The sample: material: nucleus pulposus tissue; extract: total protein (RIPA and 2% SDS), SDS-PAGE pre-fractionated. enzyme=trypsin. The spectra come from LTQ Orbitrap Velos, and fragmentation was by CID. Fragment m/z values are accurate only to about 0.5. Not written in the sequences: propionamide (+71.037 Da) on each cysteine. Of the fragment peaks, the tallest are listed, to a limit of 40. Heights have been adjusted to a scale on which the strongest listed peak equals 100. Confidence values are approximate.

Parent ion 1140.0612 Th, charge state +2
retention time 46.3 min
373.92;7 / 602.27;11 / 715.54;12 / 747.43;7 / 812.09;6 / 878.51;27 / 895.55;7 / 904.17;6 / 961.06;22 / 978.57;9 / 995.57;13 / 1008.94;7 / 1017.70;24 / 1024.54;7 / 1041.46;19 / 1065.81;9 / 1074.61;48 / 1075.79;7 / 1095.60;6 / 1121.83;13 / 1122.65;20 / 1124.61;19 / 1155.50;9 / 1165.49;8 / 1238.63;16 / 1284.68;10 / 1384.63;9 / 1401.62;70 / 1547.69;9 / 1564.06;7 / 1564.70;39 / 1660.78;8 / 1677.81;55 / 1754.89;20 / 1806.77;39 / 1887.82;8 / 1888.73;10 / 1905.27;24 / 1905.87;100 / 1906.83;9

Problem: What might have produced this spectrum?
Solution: NIPTVNENLENYYLEVNQL (firm)

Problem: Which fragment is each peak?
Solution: 373.92 y3+ +NQL, 602.27 y5+ +EV, 715.54 y6+ +L, 878.51 y7+ +Y, 1041.46 y8+ +Y, 1155.50 y9+ +N, 1284.68 y10+ +E, 1754.89 y14+, 995.57 b9+, 1124.61 b10+ +E, 1238.63 b11+ +N, 1401.62 b12+ +Y, 1564.70 b13+ +Y, 1677.81 b14+ +L, 1806.77 b15+ +E, 1905.87 b16+ +V, 1024.54 y8-NH3+, 978.57 b9-NH3+, 1384.63 b12-NH3+, 1547.69 b13-NH3+, 1660.78 b14-NH3+, 1887.82 b16-H2O+, 1888.73 b16-NH3+, 1906.83 b16+ isotope

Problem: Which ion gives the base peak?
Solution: m/z 1905.87, ion b16+, the first 16 residues (NIPTVNENLENYYLEV), charge 1+.

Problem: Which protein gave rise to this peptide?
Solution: Lumican (LUM, P51884), residues 268 to 286.

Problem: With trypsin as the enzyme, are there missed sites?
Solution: Count: 0.

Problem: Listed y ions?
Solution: y3, y5, y6, y7, y8, y9, y10 and y14.